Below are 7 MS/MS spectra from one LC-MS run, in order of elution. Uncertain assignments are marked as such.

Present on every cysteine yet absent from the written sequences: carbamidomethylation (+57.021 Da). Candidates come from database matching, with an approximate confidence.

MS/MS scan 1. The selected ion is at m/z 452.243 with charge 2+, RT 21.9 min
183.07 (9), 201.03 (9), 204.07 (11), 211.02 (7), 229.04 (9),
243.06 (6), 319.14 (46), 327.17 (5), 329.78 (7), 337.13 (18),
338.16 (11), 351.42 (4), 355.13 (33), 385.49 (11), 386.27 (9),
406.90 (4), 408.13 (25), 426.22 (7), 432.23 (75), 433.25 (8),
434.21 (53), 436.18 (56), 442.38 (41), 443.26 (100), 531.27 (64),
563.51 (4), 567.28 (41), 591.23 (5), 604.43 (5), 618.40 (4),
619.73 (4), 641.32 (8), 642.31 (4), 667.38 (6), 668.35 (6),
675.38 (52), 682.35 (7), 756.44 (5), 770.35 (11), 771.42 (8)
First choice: EVGSVLDGK
Estimated probability: 99%
Chemical formula: C38H66N10O15
Calculated mass: 902.4709 Da
Share of listed intensity explained: 59%
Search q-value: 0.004
Neutral mass: 902.471 Da
Peak assignments: 443.26 prec-H2O++, 432.23 y4+, 531.27 y5+, 675.38 y7+, 319.14 y3+, 567.28 b6-H2O+, 355.13 b4-H2O+, 204.07 y2+, 201.03 a2+, 229.04 b2+, 433.25 y4+ 13C, 682.35 b7-H2O+, 211.02 b2-H2O+, 756.44 y8-H2O+, 618.40 y6+

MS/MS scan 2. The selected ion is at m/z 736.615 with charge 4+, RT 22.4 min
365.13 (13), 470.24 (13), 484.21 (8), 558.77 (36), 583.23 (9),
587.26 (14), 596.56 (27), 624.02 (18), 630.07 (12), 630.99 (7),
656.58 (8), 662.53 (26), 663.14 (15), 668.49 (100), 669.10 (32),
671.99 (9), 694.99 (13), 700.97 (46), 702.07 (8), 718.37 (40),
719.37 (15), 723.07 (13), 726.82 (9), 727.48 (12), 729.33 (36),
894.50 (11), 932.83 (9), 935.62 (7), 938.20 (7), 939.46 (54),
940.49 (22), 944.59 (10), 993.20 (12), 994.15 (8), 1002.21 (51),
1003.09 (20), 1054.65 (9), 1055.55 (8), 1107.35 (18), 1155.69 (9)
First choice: KQQNKPNENPEHNDLTDPIPNEELK isolated at M+2
Estimated probability: 85%
Close rivals: another sequence or form, 15%
Chemical formula: C124H197N37O46
Calculated mass: 2940.4213 Da
Share of listed intensity explained: 62%
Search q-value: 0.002
Neutral mass: 2942.431 Da (M+2 peak)
Peak assignments: 668.49 b17+++, 939.46 y8+, 1002.21 b17++, 700.97 b18+++, 558.77 b14+++, 729.33 y6+, 596.56 b15+++, 940.49 y8+ 13C, 1107.35 b19++, 470.24 y8++, 723.07 b12++, 365.13 y6++, 630.07 b16+++, 993.20 b17-H2O++, 944.59 b16++, 1054.65 y9+, 1155.69 y10+ or b20++, 484.21 b8++, 935.62 b16-H2O++

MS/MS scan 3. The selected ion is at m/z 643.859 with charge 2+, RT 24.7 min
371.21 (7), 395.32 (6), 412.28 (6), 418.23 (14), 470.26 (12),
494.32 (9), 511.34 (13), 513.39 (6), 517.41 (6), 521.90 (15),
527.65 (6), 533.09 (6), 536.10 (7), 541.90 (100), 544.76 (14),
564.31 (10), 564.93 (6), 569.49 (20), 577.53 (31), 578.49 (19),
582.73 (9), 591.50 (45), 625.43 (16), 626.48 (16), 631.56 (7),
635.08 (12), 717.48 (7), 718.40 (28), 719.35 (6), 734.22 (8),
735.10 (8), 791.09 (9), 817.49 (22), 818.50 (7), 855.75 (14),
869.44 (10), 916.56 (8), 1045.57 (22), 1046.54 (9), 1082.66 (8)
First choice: IQEVVSNVGRVS
Estimated probability: 99%
Chemical formula: C54H95N17O19
Calculated mass: 1285.6990 Da
Share of listed intensity explained: 58%
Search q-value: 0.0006
Neutral mass: 1285.703 Da
Peak assignments: 541.90 b10++, 591.50 b11++, 718.40 y7+, 1045.57 y10+, 817.49 y8+, 569.49 b5+, 418.23 y4+, 470.26 b4+, 635.08 prec-H2O++, 869.44 b8+, 1046.54 y10+ 13C, 1082.66 b10+, 916.56 y9+, 371.21 b3+, 818.50 y8+ 13C, 719.35 y7+ 13C, 517.41 y5+

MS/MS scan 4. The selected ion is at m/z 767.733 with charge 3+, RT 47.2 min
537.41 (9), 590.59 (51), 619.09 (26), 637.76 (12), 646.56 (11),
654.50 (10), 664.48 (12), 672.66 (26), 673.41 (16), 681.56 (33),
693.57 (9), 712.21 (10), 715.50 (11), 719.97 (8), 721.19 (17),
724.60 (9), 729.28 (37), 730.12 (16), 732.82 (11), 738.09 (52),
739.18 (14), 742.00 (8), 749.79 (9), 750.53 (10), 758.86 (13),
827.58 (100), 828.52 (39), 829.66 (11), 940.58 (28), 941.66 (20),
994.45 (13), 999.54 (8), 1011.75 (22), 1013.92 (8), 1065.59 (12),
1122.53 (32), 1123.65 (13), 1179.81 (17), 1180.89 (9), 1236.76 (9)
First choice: MERTTNFNAGPAALPLEVLQ[Deamidated]K
Estimated probability: 75%
Close rivals: another sequence or form, 25%
Neutral mass: 2300.177 Da
Peak assignments: 827.58 y7+, 738.09 b14++, 590.59 y11++, 828.52 y7+ 13C, 681.56 b13++, 1122.53 b10+, 940.58 y8+, 619.09 y12++, 1011.75 y9+, 941.66 y8+ 13C, 1179.81 y11+, 1123.65 b10+ 13C, 994.45 b8+, 1065.59 b9+, 654.50 y13++, 1180.89 y11+ 13C, 1236.76 y12+, 1013.92 b19++

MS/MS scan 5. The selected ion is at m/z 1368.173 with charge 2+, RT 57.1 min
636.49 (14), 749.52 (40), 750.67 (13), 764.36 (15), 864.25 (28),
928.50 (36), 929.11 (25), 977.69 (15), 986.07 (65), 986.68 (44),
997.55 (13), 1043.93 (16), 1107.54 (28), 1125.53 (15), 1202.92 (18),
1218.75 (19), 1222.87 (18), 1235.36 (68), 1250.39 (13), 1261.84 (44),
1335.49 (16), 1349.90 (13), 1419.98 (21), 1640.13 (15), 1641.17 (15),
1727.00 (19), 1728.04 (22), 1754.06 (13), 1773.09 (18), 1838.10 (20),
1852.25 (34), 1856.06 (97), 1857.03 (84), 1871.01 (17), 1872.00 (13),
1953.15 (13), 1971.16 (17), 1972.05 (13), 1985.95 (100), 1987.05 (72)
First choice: VISWYDN[Deamidated]ESGYSNRVVDLAAYIAK isolated at M+1
Estimated probability: 80%
Close rivals: VISWYDN[Deamidated]ESGYSN[Deamidated]RVVDLAAYIAK, 5%; another sequence or form, 15%
Neutral mass: 2734.331 Da (M+1 peak)
Peak assignments under the best match: 1985.95 b17+, 1856.06 y17+, 1857.03 y17+ 13C, 1987.05 b17+ 13C, 986.07 y18++, 1261.84 y22++, 749.52 y7+, 928.50 y17++, 864.25 y16++, 1728.04 y16+ 13C, 1419.98 y13+, 1838.10 y17-H2O+, 1727.00 y16+, 1218.75 y11+, 1202.92 b21++, 1871.01 b16+, 1971.16 y18+, 1043.93 y19++, 1640.13 y15+, 1641.17 y15+ 13C, 764.36 b6+, 636.49 y6+, 1972.05 y18+ 13C, 1872.00 b16+ 13C, 750.67 y7+ 13C

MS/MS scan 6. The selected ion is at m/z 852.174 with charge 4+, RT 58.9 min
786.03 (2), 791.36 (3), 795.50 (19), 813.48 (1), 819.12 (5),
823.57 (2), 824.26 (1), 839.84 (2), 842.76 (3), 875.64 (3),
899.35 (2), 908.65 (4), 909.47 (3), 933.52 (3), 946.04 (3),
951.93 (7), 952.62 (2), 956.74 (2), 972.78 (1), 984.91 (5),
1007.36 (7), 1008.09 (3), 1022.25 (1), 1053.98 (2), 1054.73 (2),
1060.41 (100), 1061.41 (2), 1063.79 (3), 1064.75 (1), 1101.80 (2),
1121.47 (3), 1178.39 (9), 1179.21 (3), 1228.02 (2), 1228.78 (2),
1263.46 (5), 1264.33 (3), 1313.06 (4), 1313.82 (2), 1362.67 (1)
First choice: NNPEVEVVAVNDLTDANMLAHLLQYDSVHGK
Estimated probability: 90%
Chemical formula: C147H233N41O50S
Calculated mass: 3404.6671 Da
Share of listed intensity explained: 8%
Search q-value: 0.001
Neutral mass: 3404.667 Da
Peak assignments: 1178.39 y21++, 1063.79 y19++, 933.52 y8+, 952.62 b9+, 956.74 y17++

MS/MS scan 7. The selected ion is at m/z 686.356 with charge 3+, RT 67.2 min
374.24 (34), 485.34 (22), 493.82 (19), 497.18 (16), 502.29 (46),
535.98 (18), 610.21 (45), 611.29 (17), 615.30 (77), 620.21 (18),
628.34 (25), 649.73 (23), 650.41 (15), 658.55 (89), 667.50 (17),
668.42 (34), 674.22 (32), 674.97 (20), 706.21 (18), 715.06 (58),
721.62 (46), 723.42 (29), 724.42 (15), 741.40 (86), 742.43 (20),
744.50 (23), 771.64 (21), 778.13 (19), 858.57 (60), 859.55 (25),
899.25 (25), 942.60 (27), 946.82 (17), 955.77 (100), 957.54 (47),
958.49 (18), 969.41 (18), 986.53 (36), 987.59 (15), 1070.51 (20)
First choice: EGAEQIISEIQ[Deamidated]NQLQNLK isolated at M+1
Estimated probability: 45%
Close rivals: EGAEQIISEIQ[Deamidated]NQ[Deamidated]LQNLK, 25%; EGAEQIISEIQN[Deamidated]Q[Deamidated]LQNLK, 10%; EGAEQIISEIQ[Deamidated]N[Deamidated]QLQNLK, 5%; another sequence or form, 15%
Neutral mass: 2056.046 Da (M+1 peak)
Peak assignments under the best match: 955.77 b17++, 658.55 y11++, 741.40 b7+, 615.30 y5+, 715.06 y12++, 957.54 b9+, 721.62 b13++, 502.29 y4+, 986.53 y8+, 374.24 y3+, 723.42 b7-H2O+, 899.25 b16++, 628.34 b6+, 771.64 y13++, 742.43 b7+ 13C, 1070.51 b10+, 778.13 b14++, 493.82 y8++, 535.98 b10++, 958.49 b9+ 13C, 497.18 b5-H2O+, 724.42 b7-H2O+ 13C, 987.59 y8+ 13C

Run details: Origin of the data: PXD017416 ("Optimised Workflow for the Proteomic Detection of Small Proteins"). organism=Bacillus subtilis subsp. subtilis str. 168. Recorded for this sample: strain: 168 trp+; material: cells (intracellular proteins); extract: Lys-C digest; method: LTQ Orbitrap Elite, CID. Which fragmentation method? CID. Fragment masses are of low resolution, good to about 0.5 m/z.